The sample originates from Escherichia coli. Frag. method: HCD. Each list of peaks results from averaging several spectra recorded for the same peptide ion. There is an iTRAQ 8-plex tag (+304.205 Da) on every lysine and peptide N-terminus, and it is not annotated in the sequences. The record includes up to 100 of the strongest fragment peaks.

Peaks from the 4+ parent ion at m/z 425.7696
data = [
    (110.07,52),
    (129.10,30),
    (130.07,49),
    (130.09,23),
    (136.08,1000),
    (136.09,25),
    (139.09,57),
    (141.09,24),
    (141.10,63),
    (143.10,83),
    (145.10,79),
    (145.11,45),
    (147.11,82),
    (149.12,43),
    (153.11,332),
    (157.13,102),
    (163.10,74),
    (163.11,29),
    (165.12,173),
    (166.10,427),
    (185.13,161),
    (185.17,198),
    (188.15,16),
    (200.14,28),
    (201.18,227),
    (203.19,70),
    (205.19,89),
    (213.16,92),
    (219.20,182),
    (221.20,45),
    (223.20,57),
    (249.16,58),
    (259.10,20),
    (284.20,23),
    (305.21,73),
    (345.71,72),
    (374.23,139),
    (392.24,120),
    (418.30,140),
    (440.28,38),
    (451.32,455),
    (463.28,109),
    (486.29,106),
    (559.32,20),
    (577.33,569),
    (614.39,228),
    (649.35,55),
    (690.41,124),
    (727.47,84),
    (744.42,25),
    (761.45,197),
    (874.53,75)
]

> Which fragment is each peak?
451.32 -> y_1+ +K, 614.39 -> y_2+ +Y, 727.47 -> y_3+ +L, 392.24 -> b_1+ +S, 463.28 -> b_2+ +A, 577.33 -> b_3+ +N, 690.41 -> b_4+ +I, 761.45 -> b_5+ +A, 874.53 -> b_6+ +L, 559.32 -> b_3-H2O+, 744.42 -> b_5-NH3+, 157.13 -> internal-IA-CO, 185.13 -> internal-IA, 185.17 -> internal-LV-CO, 213.16 -> internal-LV, 284.20 -> internal-ALV, 136.08 -> imm. Y, 305.21 -> intact tag

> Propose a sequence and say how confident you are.
SANIALVLYK
Confidence in the match: firm
Other contenders: none

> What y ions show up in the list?
y1, y2 and y3.